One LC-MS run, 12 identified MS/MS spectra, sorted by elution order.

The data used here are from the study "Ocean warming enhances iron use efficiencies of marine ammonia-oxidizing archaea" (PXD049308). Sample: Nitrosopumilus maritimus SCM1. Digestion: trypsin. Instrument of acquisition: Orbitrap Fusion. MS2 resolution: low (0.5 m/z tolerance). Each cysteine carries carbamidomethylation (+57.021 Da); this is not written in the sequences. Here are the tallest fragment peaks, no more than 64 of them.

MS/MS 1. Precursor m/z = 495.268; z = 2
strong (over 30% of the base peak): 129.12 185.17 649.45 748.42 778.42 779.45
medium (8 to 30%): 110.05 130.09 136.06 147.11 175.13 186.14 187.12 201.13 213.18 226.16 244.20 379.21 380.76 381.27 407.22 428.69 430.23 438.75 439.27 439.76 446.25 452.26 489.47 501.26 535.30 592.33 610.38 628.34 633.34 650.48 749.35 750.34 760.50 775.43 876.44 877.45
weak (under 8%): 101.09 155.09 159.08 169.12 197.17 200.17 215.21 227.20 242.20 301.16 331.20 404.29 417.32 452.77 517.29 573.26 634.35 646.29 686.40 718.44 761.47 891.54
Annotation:
175.13  y1
417.32  y3
633.34  y5
748.42  y6
876.44  y7
438.75  y7++
242.20  b2
573.26  b5
686.40  b6
634.35  y5 iso1
749.35  y6 iso1
Candidate sequences:
1. LKDSEIER, probability 0.90
Elemental formula: C41H72N12O16 | Theoretical neutral mass: 988.5189 Da | Backbone bonds with an ion: 6 of 7 | Neutral mass: 988.521 Da

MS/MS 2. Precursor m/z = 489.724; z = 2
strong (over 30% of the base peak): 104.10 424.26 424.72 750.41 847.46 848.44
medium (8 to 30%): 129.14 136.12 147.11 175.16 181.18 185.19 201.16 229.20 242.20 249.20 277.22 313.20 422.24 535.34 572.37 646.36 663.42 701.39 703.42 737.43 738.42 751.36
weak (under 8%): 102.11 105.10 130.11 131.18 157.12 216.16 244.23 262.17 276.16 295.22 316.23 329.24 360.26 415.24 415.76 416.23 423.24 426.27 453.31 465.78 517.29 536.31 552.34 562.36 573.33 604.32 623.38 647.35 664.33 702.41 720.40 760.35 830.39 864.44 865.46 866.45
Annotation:
147.11  y1
262.17  y2
422.24  y3
535.34  y4
663.42  y5
750.41  y6
847.46  y7
424.26  y7++
229.20  b2
316.23  b3
129.14  y1-H2O
244.23  y2-H2O
517.29  y4-H2O
646.36  y5-NH3
830.39  y7-NH3
426.27  b4-H2O
201.16  a2
423.24  y3 iso1
536.31  y4 iso1
647.35  y5-NH3 iso1
664.33  y5 iso1
751.36  y6 iso1
848.44  y7 iso1
Candidate sequences:
1. MPSQICDK, probability 0.99
Elemental formula: C39H67N11O14S2 | Theoretical neutral mass: 977.4310 Da | Backbone bonds with an ion: 7 of 7 | Neutral mass: 977.433 Da

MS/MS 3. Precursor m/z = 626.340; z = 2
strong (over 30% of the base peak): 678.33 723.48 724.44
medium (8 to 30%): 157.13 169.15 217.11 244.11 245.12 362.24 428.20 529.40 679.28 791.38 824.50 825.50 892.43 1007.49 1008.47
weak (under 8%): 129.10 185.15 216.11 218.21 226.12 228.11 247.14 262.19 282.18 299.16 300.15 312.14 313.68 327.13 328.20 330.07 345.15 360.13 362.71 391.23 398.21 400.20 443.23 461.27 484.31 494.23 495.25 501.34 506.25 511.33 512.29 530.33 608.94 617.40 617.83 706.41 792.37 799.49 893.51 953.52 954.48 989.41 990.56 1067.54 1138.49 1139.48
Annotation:
262.19  y2
723.48  y7
362.24  y7++
824.50  y8
953.52  y9
1067.54  y10
185.15  b2
299.16  b3
428.20  b4
990.56  b10
244.11  y2-H2O
282.18  b3-NH3
400.20  a4
501.34  a5
157.13  a2 or y1-H2O
529.40  y5 or b5
617.40  parent-H2O++
724.44  y7 iso1
825.50  y8 iso1
954.48  y9 iso1
Candidate sequences:
1. ALNETPPPGLSR, probability 0.99
Elemental formula: C54H90N16O18 | Theoretical neutral mass: 1250.6619 Da | Backbone bonds with an ion: 5 of 11 | Neutral mass: 1250.665 Da

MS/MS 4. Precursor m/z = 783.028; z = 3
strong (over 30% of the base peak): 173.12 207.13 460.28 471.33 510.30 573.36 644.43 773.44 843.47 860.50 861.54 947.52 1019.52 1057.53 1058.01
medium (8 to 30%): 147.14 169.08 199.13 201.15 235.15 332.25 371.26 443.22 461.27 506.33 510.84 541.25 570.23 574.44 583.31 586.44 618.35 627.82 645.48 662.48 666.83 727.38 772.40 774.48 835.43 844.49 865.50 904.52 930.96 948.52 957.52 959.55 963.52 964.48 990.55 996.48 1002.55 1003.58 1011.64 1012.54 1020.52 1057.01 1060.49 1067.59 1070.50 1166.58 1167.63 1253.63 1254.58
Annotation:
147.14  y1
332.25  y3
460.28  y4
573.36  y5
644.43  y6
773.44  y7
860.50  y8
947.52  y9
235.15  b2
1253.63  b11
201.15  y2-NH3
443.22  y4-NH3
957.52  b9-H2O
618.35  b11-H2O++
207.13  a2
843.47  b15-H2O++ or y8-NH3
645.48  y6 iso1
861.54  y8 iso1
948.52  y9 iso1
1254.58  b11 iso1
Candidate sequences:
1. SFPNSHFTGYDFSSEAIQNAK, probability 0.99
Elemental formula: C105H147N27O35 | Theoretical neutral mass: 2346.0553 Da | Backbone bonds with an ion: 10 of 20 | Neutral mass: 2346.062 Da

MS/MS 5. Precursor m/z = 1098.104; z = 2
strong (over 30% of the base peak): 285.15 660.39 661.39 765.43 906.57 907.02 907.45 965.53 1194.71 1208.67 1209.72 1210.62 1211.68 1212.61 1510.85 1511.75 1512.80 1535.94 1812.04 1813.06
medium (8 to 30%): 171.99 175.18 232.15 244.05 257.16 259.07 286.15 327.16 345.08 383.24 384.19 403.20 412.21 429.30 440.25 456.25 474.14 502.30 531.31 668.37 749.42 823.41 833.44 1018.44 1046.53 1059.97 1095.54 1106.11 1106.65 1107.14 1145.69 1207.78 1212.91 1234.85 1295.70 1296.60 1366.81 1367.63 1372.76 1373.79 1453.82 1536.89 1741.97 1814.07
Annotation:
660.39  y6
1372.76  y12
1812.04  y16
906.57  y16++
171.99  b2
285.15  b3
384.19  b4
823.41  b8
1535.94  b14
257.16  a3
661.39  y6 iso1
1373.79  y12 iso1
1536.89  b14 iso1
1813.06  y16 iso1
Candidate sequences:
1. GNIVPTQIIDNEKIPTDISK, probability 0.90
Elemental formula: C96H163N25O33 | Theoretical neutral mass: 2194.1845 Da | Backbone bonds with an ion: 5 of 19 | Neutral mass: 2194.193 Da

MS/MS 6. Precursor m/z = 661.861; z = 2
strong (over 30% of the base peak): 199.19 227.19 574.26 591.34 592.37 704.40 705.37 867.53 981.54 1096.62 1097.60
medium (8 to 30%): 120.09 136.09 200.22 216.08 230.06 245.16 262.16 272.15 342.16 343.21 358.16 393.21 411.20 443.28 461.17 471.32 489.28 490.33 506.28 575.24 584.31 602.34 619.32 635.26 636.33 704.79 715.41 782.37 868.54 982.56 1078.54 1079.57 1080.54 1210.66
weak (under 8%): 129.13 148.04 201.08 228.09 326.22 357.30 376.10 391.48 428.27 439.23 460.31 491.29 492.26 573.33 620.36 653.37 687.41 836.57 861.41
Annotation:
272.15  y2
343.21  y3
490.33  y4
591.34  y5
704.40  y6
867.53  y7
981.54  y8
1096.62  y9
227.19  b2
342.16  b3
619.32  b5
326.22  y3-NH3
573.33  y5-H2O
687.41  y6-NH3
1078.54  y9-H2O
1079.57  y9-NH3
439.23  b4-NH3
602.34  b5-NH3
715.41  b6-NH3
199.19  a2
428.27  a4
120.09  imm F
136.09  imm Y
592.37  y5 iso1
620.36  b5 iso1
868.54  y7 iso1
982.56  y8 iso1
1097.60  y9 iso1
Candidate sequences:
1. LLDNYITFAPR, probability 0.99
Elemental formula: C62H95N15O17 | Theoretical neutral mass: 1321.7030 Da | Backbone bonds with an ion: 8 of 10 | Neutral mass: 1321.707 Da

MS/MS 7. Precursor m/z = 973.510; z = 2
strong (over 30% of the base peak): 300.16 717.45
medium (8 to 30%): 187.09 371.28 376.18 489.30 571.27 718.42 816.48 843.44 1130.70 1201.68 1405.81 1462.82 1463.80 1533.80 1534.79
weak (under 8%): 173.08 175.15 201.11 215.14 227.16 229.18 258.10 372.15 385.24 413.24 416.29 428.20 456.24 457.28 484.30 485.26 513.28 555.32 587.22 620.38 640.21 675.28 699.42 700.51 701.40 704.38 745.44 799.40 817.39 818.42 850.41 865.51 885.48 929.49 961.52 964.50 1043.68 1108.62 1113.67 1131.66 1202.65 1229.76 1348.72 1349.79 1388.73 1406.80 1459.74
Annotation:
376.18  y3
489.30  y4
620.38  y5
717.45  y6
929.49  y8
1043.68  y9
1201.68  y11
1348.72  y12
1405.81  y13
1462.82  y14
1533.80  y15
187.09  b2
300.16  b3
413.24  b4
484.30  b5
745.44  b8
1229.76  b13
699.42  y6-H2O
1388.73  y13-NH3
885.48  b10-H2O
385.24  a4
456.24  a5
816.48  y7 or b9
1130.70  y10 or b12
964.50  parent-H2O++
718.42  y6 iso1
1202.65  y11 iso1
1349.79  y12 iso1
1406.80  y13 iso1
1463.80  y14 iso1
1534.79  y15 iso1
Candidate sequences:
1. GELIAGGFASNIVPMLNDK, probability 0.99
Elemental formula: C86H140N22O27S | Theoretical neutral mass: 1944.9979 Da | Backbone bonds with an ion: 13 of 18 | Neutral mass: 1945.005 Da

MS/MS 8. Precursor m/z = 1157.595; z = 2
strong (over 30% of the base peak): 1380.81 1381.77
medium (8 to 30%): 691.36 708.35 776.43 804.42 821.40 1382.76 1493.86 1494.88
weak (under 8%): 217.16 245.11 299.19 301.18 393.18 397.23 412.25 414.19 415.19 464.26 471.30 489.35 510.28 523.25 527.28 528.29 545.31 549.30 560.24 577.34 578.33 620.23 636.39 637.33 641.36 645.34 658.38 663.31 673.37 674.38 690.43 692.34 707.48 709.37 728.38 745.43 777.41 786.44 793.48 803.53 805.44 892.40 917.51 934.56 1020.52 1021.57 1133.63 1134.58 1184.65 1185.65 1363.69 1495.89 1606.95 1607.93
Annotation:
489.35  y4
636.39  y5
707.48  y6
1184.65  y10
1380.81  y12
1493.86  y13
1606.95  y14
245.11  b2
523.25  b4
637.33  b5
708.35  b6
821.40  b7
934.56  b8
471.30  y4-H2O
1363.69  y12-NH3
620.23  b5-NH3
691.36  b6-NH3
803.53  b7-H2O
804.42  b7-NH3
917.51  b8-NH3
217.16  a2
793.48  a7
692.34  b6-NH3 iso1
709.37  b6 iso1
805.44  b7-NH3 iso1
1185.65  y10 iso1
1381.77  y12 iso1
1494.88  y13 iso1
Candidate sequences:
1. MLYDNALIPVNYAEAFQITK, probability 0.99
Elemental formula: C107H164N24O31S | Theoretical neutral mass: 2313.1715 Da | Backbone bonds with an ion: 10 of 19 | Neutral mass: 2313.175 Da

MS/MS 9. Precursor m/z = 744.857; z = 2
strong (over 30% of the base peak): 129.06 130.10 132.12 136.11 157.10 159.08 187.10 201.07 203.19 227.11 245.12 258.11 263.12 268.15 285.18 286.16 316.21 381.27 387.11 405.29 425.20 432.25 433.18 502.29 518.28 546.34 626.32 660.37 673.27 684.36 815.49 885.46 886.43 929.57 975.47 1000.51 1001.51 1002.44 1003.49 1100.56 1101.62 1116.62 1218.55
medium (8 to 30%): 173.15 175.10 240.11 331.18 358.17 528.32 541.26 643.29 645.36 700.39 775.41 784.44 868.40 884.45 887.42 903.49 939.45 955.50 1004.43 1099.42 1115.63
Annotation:
175.10  y1
673.27  b5
1100.56  b9
157.10  y1-H2O
541.26  b4-NH3
645.36  a5
136.11  imm Y
Candidate sequences:
1. QHYEDLAENLTR, probability 0.85
Elemental formula: C63H97N19O23 | Theoretical neutral mass: 1487.7005 Da | Backbone bonds with an ion: 3 of 11 | Neutral mass: 1487.699 Da

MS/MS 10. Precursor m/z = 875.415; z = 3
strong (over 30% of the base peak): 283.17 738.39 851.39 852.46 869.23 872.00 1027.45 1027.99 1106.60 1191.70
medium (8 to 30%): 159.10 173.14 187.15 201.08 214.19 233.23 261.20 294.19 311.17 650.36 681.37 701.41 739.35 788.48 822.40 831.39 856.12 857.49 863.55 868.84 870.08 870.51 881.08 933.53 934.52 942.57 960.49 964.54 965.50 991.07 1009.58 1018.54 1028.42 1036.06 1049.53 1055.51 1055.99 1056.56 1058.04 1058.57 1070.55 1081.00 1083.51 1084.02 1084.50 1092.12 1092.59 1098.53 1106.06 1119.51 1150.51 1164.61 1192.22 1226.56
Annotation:
261.20  y2
681.37  y5
738.39  y6
851.39  y7
964.54  y8
1164.61  y10
1083.51  y21++
1119.51  y22++
1226.56  y24++
173.14  b2
933.53  b11-H2O
739.35  y6 iso1
Candidate sequences:
1. ATNTAGSGHPGGSFSMAEILGCLFNK, probability 0.90
Elemental formula: C112H174N32O37S2 | Theoretical neutral mass: 2623.2159 Da | Backbone bonds with an ion: 9 of 25 | Neutral mass: 2623.223 Da

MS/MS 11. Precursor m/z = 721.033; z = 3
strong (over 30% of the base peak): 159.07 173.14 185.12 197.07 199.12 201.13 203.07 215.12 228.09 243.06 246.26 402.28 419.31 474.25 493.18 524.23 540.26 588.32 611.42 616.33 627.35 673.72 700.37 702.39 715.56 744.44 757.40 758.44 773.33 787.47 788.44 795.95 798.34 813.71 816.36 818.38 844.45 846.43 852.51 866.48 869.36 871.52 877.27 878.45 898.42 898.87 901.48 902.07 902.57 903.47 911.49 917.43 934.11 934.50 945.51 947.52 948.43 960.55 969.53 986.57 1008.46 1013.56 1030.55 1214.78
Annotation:
402.28  y4
844.45  y8
901.48  y9
1214.78  y12
243.06  b2
947.52  b8
215.12  a2
Candidate sequences:
1. EIEGEYLINAQGEDVVAGVR, probability 0.90
Elemental formula: C93H149N25O34 | Theoretical neutral mass: 2160.0699 Da | Backbone bonds with an ion: 5 of 19 | Neutral mass: 2160.077 Da

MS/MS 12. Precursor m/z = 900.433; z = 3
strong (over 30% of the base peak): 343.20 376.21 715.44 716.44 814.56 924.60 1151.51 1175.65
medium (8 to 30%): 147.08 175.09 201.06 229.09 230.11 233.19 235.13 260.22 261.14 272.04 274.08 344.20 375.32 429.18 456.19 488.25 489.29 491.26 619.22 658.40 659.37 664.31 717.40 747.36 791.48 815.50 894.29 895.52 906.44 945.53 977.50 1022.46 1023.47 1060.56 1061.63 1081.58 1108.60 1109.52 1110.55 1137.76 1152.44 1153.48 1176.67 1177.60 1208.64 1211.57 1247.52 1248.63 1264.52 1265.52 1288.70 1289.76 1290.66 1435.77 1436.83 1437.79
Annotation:
147.08  y1
260.22  y2
375.32  y3
488.25  y4
658.40  y6
715.44  y7
814.56  y8
945.53  y9
1060.56  y10
1175.65  y11
1288.70  y12
1435.77  y13
977.50  y17++
230.11  b2
343.20  b3
747.36  b7
894.29  b8
1022.46  b9
1151.51  b10
1264.52  b11
1247.52  b11-NH3
1211.57  b22-H2O++
815.50  y8 iso1
1023.47  b9 iso1
1152.44  b10 iso1
1176.67  y11 iso1
1265.52  b11 iso1
1436.83  y13 iso1
Candidate sequences:
1. NDLSSDDFQEIFLDDMVGGLLDLK, probability 0.99
Elemental formula: C118H183N27O43S | Theoretical neutral mass: 2698.2684 Da | Backbone bonds with an ion: 18 of 23 | Neutral mass: 2698.277 Da